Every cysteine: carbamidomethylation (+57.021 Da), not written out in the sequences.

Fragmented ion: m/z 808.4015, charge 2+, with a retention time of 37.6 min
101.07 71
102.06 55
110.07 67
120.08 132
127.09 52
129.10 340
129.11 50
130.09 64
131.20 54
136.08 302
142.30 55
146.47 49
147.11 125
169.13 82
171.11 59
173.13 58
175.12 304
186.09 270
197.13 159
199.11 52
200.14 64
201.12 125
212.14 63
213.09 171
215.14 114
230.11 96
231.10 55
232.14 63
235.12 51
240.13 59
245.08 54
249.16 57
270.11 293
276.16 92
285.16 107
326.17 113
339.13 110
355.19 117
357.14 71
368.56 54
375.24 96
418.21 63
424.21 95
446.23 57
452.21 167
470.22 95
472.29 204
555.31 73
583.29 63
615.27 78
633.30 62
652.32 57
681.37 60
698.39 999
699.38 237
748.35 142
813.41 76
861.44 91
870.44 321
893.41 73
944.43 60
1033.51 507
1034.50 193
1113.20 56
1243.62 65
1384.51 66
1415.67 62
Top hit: LSGPDIYGDPEPVTR
Est. probability: 0.99
Modified residues: none; Chemical formula: C71H110N18O25; Precursor mass error: -0.3 ppm; Intensity explained: 55%; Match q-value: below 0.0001; Species: Mycobacterium tuberculosis; Measured neutral mass: 1614.788 Da; Order not shown by the fragments: L1-S2, G3-P4, P10-E11
Marked peaks: [(698.39, "y(6)"), (1033.51, "y(9)"), (870.44, "y(8)"), (175.12, "y(1)"), (136.08, "immonium Y"), (270.11, "internal-GPD"), (472.29, "y(4)"), (213.09, "internal-PD"), (452.21, "b(5)-18"), (197.13, "internal-PV"), (201.12, "b(2)"), (355.19, "b(4)"), (326.17, "internal-PDI"), (375.24, "y(3)"), (470.22, "b(5)"), (276.16, "y(2)"), (169.13, "internal-PV-28"), (813.41, "y(7)"), (357.14, "internal-SGPD"), (1415.67, "y(13)"), (681.37, "y(6)-17"), (240.13, "b(3)-18"), (173.13, "a(2)"), (102.06, "immonium E"), (129.11, "immonium R")]

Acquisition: Source species: Mycobacterium tuberculosis. Sample details: material: cells; medium: Middlebrook 7H9 with OADC; extract: whole-cell lysate, in-gel trypsin digest. Digested with trypsin. Mass spectrometer used: Q Exactive.